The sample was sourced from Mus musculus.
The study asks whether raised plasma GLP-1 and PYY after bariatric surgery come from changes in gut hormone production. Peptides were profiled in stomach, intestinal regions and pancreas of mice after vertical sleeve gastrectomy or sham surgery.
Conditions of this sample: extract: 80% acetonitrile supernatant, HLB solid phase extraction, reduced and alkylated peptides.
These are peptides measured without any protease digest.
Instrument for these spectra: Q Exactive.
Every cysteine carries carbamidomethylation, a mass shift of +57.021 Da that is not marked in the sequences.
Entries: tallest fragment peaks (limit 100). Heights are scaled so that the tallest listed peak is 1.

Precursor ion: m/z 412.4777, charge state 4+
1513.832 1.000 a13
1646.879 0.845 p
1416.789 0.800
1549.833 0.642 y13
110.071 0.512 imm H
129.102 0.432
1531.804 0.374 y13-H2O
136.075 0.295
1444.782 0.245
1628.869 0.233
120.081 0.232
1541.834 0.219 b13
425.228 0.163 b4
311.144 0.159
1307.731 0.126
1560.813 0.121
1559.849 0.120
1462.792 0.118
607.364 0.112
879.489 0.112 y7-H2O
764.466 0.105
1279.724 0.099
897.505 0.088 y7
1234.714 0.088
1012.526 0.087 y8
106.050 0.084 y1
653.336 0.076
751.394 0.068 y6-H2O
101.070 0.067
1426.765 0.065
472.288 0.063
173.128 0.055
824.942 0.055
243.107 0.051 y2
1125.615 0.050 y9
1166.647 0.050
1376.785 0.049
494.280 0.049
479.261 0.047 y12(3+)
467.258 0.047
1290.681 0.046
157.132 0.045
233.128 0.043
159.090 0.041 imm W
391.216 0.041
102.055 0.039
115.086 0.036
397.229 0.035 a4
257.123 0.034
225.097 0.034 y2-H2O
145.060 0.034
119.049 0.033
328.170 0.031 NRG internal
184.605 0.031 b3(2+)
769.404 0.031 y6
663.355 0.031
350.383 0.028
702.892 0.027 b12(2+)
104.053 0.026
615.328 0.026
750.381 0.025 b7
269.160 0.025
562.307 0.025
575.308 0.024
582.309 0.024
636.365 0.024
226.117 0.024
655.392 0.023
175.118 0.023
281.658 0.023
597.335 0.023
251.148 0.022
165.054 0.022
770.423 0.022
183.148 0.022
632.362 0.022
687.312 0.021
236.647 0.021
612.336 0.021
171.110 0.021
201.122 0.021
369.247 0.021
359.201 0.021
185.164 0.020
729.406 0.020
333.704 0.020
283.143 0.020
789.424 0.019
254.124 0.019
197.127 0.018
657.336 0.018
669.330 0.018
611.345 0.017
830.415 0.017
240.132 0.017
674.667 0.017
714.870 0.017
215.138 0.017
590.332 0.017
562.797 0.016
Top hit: PNRGPLDKWRALHS
Confidence in the match: confident
Monoisotopic mass: 1645.8801 Da
Share of listed intensity explained: 47%
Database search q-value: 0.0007
Order not fixed by the main ion series: W9-L12